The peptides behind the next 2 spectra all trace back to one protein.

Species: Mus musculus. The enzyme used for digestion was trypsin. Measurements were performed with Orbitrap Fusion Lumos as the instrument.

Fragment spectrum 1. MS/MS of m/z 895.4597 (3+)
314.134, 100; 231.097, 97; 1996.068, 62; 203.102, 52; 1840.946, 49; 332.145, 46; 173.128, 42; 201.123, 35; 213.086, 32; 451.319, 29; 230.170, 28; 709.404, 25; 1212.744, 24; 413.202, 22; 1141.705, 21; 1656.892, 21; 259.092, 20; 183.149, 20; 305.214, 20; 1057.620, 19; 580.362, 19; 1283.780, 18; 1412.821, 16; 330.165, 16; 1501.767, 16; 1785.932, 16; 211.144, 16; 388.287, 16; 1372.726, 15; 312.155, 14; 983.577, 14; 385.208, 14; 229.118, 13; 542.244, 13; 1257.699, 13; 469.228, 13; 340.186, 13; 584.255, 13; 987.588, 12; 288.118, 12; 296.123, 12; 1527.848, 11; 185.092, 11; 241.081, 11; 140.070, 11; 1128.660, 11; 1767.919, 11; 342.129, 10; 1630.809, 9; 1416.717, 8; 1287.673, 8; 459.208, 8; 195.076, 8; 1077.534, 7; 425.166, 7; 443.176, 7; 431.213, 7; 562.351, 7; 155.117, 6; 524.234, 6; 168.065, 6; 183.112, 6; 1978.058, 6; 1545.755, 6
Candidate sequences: {"TETVEEPLEEDEAAK(tmtpro)EEK(tmtpro)": "99%"}
Peak assignments:
m/z 173.128: internal TV-CO
m/z 183.112: internal TV-H2O
m/z 183.149: internal PL-CO
m/z 201.123: internal TV
m/z 203.102: a2
m/z 211.144: internal PL
m/z 213.086: b2-H2O
m/z 229.118: internal VE
m/z 231.097: b2
m/z 241.081: internal EE-H2O
m/z 259.092: internal EE
m/z 305.214: tag ion
m/z 312.155: internal ETV-H2O
m/z 314.134: b3-H2O
m/z 330.165: internal ETV
m/z 332.145: b3
m/z 340.186: internal EPL
m/z 413.202: b4-H2O
m/z 431.213: b4
m/z 451.319: y1
m/z 459.208: internal ETVE
m/z 469.228: internal EEPL
m/z 542.244: b5-H2O
m/z 562.351: y2-H2O
m/z 580.362: y2
m/z 584.255: internal PLEED
m/z 709.404: y3
m/z 1141.705: y4
m/z 1212.744: y5
m/z 1283.780: y6
m/z 1412.821: y7
m/z 1527.848: y8
m/z 1656.892: y9
m/z 1767.919: y10-H2O
m/z 1785.932: y10
m/z 1978.058: y12-H2O
m/z 1996.068: y12

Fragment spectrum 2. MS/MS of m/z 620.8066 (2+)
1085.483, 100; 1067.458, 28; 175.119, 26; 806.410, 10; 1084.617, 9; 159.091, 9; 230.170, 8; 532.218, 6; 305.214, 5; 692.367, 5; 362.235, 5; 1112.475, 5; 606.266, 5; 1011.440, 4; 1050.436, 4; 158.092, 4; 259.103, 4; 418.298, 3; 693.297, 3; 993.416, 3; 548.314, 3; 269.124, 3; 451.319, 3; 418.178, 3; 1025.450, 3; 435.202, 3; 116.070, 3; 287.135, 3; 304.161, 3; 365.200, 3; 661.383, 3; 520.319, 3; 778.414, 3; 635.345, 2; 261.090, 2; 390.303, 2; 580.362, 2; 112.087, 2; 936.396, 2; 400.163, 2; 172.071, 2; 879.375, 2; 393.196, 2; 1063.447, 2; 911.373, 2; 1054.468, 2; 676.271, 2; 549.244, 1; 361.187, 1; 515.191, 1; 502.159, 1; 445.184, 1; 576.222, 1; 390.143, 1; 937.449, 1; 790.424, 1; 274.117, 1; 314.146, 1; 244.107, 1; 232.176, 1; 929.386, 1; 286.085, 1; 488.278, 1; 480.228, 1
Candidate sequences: {"(tmtpro)-GWSGNMER": "99%"}
Peak assignments:
m/z 112.087: immonium R-NH3
m/z 158.092: y1-NH3
m/z 159.091: immonium W
m/z 175.119: y1
m/z 259.103: internal SGN
m/z 287.135: y2-NH3
m/z 304.161: y2
m/z 305.214: tag ion
m/z 362.235: b1
m/z 390.143: internal SGNM
m/z 418.178: y3-NH3
m/z 435.202: y3
m/z 445.184: internal WSGN
m/z 520.319: a2
m/z 532.218: y4-NH3
m/z 548.314: b2
m/z 549.244: y4
m/z 606.266: y5
m/z 635.345: b3
m/z 676.271: y6-NH3
m/z 692.367: b4
m/z 693.297: y6
m/z 778.414: a5
m/z 806.410: b5
m/z 879.375: y7
m/z 937.449: b6

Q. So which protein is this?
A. Endoplasmin (Hsp90b1, P08113).

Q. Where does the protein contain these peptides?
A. TETVEEPLEEDEAAKEEK (286-303), GWSGNMER (653-660).

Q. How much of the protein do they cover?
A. 3% of the protein: 26 of 802 residues.